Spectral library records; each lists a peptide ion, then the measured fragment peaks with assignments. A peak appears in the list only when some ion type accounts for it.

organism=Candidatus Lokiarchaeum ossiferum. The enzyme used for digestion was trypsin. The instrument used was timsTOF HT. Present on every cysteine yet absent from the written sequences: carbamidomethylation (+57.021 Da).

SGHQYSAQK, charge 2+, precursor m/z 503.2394
282.1186 40 b3+
321.6328 13 b6-H2O++
410.1754 42 b4+
422.6933 13 y7-NH3++
430.1932 7 b8++
431.2131 97 y7++
433.2393 10 y4+
459.7285 19 y8++
494.7292 21 p-NH3++
555.2228 9 b5-H2O+
573.2372 9 b5+
596.3022 72 y5+
642.2595 11 b6-H2O+
660.2722 54 b6+
703.3094 9 a7+
706.3430 8 y6-H2O+
707.3428 11 y6-NH3+
713.3004 29 b7-H2O+
724.3578 100 y6+
731.3115 11 b7+
831.3670 9 a8+
859.3635 9 b8+
861.4263 11 y7+
Match confidence: 99%

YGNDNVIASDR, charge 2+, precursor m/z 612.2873
221.0921 13 b2+
360.1479 10 y3-NH3+
448.2135 100 y4+
502.2450 14 y9++
547.1724 11 b5-NH3+
561.3030 99 y5+
603.2831 16 p-H2O++
603.7750 69 p-NH3++
646.2542 25 b6-NH3+
660.3669 34 y6+
774.4050 40 y7+
889.4333 12 y8+
1003.4717 22 y9+
1060.5066 14 y10+
Match confidence: 99%

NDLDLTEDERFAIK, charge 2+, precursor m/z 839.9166
202.0823 12 a2+
260.1964 14 y2+
326.1301 11 b3-NH3+
343.1605 67 b3+
440.1736 30 b4-H2O+
441.1555 27 b4-NH3+
458.1967 13 b4+
571.2679 15 b5+
611.3264 79 y10++
655.2983 22 b6-NH3+
668.8347 35 y11++
710.3179 18 b12++
725.3757 30 y12++
745.4399 8 y6-H2O+
763.4515 20 y6+
830.9124 100 p-H2O++
861.4505 17 y7-NH3+
878.4723 28 y7+
916.3856 21 b8+
990.4868 9 y8-NH3+
1007.5161 24 y8+
1090.5526 8 y9-H2O+
1108.5676 80 y9+
1221.6595 11 y10+
1336.6954 31 y11+
Match confidence: 99%

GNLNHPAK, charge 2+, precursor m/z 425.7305
315.2008 100 y3+
331.6823 7 y6-NH3++
342.1799 6 NLN internal
365.1955 12 LNH internal
382.1739 8 b4-NH3+
388.7046 24 y7-NH3++
397.2175 14 y7++
416.7245 8 p-H2O++
417.2150 27 p-NH3++
434.2537 6 y4-H2O+
452.2641 27 y4+
462.2437 5 LNHP internal
508.2632 9 a5+
519.2285 13 b5-NH3+
536.2562 21 b5+
549.2822 7 y5-NH3+
566.3051 76 y5+
633.3094 5 b6+
679.3909 93 y6+
687.3295 6 b7-NH3+
704.3597 4 b7+
Match confidence: 99%